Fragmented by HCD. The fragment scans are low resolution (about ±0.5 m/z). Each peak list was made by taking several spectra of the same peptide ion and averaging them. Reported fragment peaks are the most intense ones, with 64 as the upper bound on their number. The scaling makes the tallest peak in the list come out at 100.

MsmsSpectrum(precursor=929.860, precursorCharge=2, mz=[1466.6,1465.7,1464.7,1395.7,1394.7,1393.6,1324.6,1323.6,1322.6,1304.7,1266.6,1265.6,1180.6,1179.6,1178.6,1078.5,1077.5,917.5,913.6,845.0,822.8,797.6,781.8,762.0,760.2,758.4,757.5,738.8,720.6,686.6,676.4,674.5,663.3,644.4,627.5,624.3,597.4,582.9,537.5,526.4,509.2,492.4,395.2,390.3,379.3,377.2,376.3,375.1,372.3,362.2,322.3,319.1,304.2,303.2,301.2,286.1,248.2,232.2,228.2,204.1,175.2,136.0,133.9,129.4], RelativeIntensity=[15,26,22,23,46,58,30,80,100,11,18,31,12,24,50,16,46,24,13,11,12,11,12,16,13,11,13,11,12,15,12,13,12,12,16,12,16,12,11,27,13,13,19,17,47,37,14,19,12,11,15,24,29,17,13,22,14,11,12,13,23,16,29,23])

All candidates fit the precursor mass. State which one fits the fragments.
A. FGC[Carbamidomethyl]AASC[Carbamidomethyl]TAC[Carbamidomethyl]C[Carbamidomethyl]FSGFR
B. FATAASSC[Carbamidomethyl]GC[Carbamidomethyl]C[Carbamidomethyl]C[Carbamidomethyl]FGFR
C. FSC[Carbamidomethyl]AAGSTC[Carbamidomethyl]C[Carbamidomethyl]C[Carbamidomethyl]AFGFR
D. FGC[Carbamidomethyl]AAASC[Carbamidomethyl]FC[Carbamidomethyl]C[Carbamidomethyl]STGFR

FSC[Carbamidomethyl]AAGSTC[Carbamidomethyl]C[Carbamidomethyl]C[Carbamidomethyl]AFGFR (C).

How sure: 99%
Fragment assignments: 175.2 is y1+, 322.3 is y2+, 379.3 is y3+, 526.4 is y4+, 597.4 is y5+, 757.5 is y6+, 917.5 is y7+, 1077.5 is y8+, 1178.6 is y9+, 1265.6 is y10+, 1322.6 is y11+, 1393.6 is y12+, 1464.7 is y13+, 395.2 is b3+, 304.2 is y2-H2O+, 377.2 is b3-H2O+, 663.3 is b7-H2O+, 1078.5 is y8+ 13C, 1179.6 is y9+ 13C, 1266.6 is y10+ 13C, 1323.6 is y11+ 13C, 1394.7 is y12+ 13C